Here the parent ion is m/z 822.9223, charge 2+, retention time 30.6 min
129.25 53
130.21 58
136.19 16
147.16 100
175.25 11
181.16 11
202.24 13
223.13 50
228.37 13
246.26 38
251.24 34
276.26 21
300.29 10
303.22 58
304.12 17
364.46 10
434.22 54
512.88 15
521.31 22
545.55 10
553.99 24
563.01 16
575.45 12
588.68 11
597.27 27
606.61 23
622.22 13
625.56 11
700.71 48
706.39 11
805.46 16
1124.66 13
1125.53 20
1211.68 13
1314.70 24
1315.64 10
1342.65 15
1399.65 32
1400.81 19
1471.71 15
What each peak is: y1 (147.16), y2 (246.26), y3 (303.22), y4 (434.22), y5 (521.31), y6 (622.22), y11 (1125.53), b2 (251.24), b6 (706.39), b10 (1124.66), b10++ (563.01), b11 (1211.68), b11++ (606.61), b12 (1342.65), b13 (1399.65), b13++ (700.71), y1-H2O (129.25), a2 (223.13), a12 (1314.70), b13 13C (1400.81)
Best hit: HIIRGEDTTTSMGVK (0.99)
Modified residues: none; Calculated mass: 1643.8301 Da; Mass error: -0.0 ppm; Matched intensity: 66%; Cleavages seen: 9 of 14; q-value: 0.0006; Residues whose order the peaks leave open: H1-I2, I3-R4, G5-E6, D7-T9

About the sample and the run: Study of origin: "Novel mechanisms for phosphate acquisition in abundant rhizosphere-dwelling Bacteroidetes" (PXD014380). Source organism: Flavobacterium sp. 316. The sample: strain: DSM2064 (UW101); treatment: phosphate deplete; dose: 50 µM KH2PO4; medium: Minimal A medium with glucose. The sample was digested using trypsin. Acquired on Orbitrap Fusion ETD. Fragment tolerance: 0.5 m/z.